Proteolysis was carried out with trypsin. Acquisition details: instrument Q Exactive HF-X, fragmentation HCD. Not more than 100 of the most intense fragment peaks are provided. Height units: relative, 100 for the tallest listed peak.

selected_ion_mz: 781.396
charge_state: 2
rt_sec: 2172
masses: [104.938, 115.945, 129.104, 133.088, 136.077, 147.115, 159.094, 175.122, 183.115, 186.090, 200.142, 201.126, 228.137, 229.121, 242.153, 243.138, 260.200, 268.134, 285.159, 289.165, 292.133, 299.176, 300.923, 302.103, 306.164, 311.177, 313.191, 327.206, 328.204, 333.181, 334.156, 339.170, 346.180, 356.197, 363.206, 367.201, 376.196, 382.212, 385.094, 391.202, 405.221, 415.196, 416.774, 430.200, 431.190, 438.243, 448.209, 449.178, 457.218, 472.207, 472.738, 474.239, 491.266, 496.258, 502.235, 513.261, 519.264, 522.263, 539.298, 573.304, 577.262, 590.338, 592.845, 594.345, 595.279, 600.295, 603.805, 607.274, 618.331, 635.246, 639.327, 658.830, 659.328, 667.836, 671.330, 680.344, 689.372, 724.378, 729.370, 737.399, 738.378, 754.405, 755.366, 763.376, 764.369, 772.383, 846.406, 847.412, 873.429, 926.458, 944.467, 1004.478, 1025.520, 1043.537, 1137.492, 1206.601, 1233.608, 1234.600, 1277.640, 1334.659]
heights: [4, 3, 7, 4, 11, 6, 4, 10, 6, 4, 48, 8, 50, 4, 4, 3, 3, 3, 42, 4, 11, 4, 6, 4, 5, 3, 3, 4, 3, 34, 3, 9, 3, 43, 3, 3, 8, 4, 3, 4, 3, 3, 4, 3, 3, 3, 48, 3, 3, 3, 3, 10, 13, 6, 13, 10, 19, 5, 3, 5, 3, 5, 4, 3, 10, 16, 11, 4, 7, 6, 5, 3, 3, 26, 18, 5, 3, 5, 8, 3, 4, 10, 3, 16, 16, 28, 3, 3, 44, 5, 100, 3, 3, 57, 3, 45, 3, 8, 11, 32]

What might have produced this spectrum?
* NLGAYVATTASHSNR: 0.90

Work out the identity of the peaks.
{"136.077": "imm. Y", "175.122": "y1", "200.142": "a2", "228.137": "b2", "242.153": "internal LGA", "268.134": "b3-17", "285.159": "b3", "289.165": "y2", "292.133": "internal GAY", "328.204": "a4", "339.170": "b4-17", "356.197": "b4", "376.196": "y3", "391.202": "internal GAYV", "405.221": "internal LGAY", "472.738": "y9(2+)", "491.266": "a5", "502.235": "b5-17", "513.261": "y4", "519.264": "b5", "590.338": "a6", "600.295": "y5", "603.805": "y11(2+)", "618.331": "b6", "639.327": "y12(2+)", "658.830": "y13-18(2+)", "659.328": "y13-17(2+)", "667.836": "y13(2+)", "671.330": "y6", "689.372": "b7", "724.378": "y14(2+)", "772.383": "y7", "873.429": "y8", "926.458": "y9-18", "944.467": "y9", "1025.520": "y10-18", "1043.537": "y10", "1206.601": "y11", "1277.640": "y12", "1334.659": "y13"}

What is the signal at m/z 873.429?
mz=873.429; ion=y8; description=the last 8 residues (TTASHSNR), charge 1+

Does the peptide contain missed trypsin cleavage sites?
No missed sites.

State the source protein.
Bifunctional protein: zinc-containing alcohol dehydrogenase quinone oxidoreductase ( NADPH:quinone reductase) Similar to arginate lyase (C122C_1663, A0ABP2BDY8, Leuconostoc gasicomitatum), residues 169 to 183.

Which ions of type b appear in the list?
b2, b3, b4, b5, b6 and b7.